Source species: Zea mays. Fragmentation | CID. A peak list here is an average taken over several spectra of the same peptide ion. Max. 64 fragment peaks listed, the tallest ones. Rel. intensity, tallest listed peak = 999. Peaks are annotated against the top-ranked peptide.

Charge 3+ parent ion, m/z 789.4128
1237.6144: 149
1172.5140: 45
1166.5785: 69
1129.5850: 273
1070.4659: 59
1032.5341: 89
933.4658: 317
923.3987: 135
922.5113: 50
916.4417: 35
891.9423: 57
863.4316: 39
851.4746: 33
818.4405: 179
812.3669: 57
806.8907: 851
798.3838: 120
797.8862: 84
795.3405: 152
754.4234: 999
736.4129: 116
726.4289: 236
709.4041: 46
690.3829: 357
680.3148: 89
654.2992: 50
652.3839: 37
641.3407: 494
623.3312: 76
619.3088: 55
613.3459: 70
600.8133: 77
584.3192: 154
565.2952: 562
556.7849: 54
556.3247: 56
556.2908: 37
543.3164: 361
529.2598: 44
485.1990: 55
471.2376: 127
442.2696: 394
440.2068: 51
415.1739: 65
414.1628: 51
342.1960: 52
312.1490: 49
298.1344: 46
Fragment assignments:
754.4234 → b7
806.8907 → y15(2+)
565.2952 → y10(2+)
641.3407 → b6
442.2696 → y4
543.3164 → y5
690.3829 → y6
933.4658 → y8
1129.5850 → y10
726.4289 → a7
818.4405 → y7
584.3192 → b5
1237.6144 → b12
471.2376 → b4
798.3838 → y15-NH3(2+)
736.4129 → b7-H2O
1032.5341 → y9
797.8862 → y15-H2O(2+)
600.8133 → y11(2+)
623.3312 → b6-H2O
613.3459 → a6
1166.5785 → b11
415.1739 → int. DELG
891.9423 → y17(2+)
556.3247 → a5
556.7849 → y10-NH3(2+)
342.1960 → b3
440.2068 → int. PVDQ
922.5113 → b9
312.1490 → int. PVD
298.1344 → int. PAE
863.4316 → y16(2+)
556.2908 → y10-H2O(2+)
916.4417 → y8-NH3
851.4746 → b8
Peptide matches: {"LLDELGIPAEDAPVDQFTPLGR": "confident"}
PTMs: none
Intensity explained: 89%
Backbone bonds with an ion: 15 of 21